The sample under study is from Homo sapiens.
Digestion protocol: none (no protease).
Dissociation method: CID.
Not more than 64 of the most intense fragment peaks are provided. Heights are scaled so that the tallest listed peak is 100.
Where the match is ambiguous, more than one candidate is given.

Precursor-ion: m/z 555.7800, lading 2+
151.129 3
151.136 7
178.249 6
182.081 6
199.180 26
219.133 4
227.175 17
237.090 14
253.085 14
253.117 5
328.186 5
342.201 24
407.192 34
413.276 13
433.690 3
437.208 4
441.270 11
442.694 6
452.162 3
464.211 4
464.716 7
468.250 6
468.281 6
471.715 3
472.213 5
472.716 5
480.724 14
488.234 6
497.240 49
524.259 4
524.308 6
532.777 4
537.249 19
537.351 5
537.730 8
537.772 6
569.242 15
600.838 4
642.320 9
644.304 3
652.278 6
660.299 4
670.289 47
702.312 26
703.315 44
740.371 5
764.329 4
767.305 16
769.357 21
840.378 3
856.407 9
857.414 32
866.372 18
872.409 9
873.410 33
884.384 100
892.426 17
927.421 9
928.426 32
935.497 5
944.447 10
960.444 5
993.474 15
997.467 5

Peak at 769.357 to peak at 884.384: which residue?
The spacing comes out at 115.027. That corresponds to aspartate (D), residue mass 115.027.

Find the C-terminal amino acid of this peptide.
It is valine (V).

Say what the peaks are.
199.180 -> a2 | 219.133 -> y2 | 227.175 -> b2 | 342.201 -> b3 | 433.690 -> y8-H2O++ | 437.208 -> y4 | 442.694 -> y8++ | 488.234 -> b9-H2O++ | 497.240 -> b9++ | 769.357 -> y7 | 866.372 -> y8-H2O | 884.384 -> y8 | 892.426 -> b8 | 993.474 -> b9 | 997.467 -> y9

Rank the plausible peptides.
LLDKGM(+15.99)MSTV, 85%; LLDKGMM(+15.99)STV, 15%